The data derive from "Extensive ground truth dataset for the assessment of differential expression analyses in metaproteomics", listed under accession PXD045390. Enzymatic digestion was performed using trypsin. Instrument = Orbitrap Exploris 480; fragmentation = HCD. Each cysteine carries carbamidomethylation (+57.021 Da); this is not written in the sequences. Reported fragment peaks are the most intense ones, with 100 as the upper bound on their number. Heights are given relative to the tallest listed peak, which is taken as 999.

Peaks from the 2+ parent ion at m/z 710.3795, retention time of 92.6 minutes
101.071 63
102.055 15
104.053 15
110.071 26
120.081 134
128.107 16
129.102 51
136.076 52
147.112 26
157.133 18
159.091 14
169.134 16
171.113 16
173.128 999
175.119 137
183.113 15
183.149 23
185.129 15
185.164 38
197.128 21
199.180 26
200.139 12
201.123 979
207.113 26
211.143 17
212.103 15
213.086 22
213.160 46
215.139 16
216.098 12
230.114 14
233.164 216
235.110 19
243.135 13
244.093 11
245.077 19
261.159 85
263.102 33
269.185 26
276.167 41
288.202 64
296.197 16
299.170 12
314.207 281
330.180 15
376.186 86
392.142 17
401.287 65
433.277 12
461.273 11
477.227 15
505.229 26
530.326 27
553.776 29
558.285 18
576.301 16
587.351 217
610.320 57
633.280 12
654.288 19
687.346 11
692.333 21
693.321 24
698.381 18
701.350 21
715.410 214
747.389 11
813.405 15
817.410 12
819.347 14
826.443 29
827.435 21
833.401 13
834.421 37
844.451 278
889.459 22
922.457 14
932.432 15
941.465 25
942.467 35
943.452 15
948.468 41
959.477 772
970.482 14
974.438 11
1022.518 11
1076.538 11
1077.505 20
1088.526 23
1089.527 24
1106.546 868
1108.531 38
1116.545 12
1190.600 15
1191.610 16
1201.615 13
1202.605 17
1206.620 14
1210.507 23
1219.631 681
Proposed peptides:
- TVLFDEQGEIIR - 99%
Chemical formula: C63H102N16O21
Calculated monoisotopic mass: 1418.7405 Da
Backbone bonds with an ion: 10 of 11
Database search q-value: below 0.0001
Explained peaks: imm(Q) at 101.07; imm(E) at 102.06; imm(F) at 120.08; a2 at 173.13; y1 at 175.12; b2-H2O at 183.11; internal VL-CO at 185.16; b2 at 201.12; internal VL at 213.16; internal EI-CO at 215.14; internal LF-CO at 233.16; internal EI at 243.14; internal DE at 245.08; internal LF at 261.16; internal FD at 263.10; y2 at 288.20; b3-H2O at 296.20; b3 at 314.21; internal LFD at 376.19; internal FDE at 392.14; y3 at 401.29; a4 at 433.28; b4 at 461.27; internal LFDE at 505.23; y4 at 530.33; y9^2 at 553.78; b5 at 576.30; y5 at 587.35; y10^2 at 610.32; y6-NH3 at 698.38; y6 at 715.41; y7-H2O at 826.44; b7 at 833.40; y7 at 844.45; y8-H2O at 941.47; y8 at 959.48; y9-H2O at 1088.53; y9-NH3 at 1089.53; y9 at 1106.55; y10-H2O at 1201.62; y10-NH3 at 1202.61; y10 at 1219.63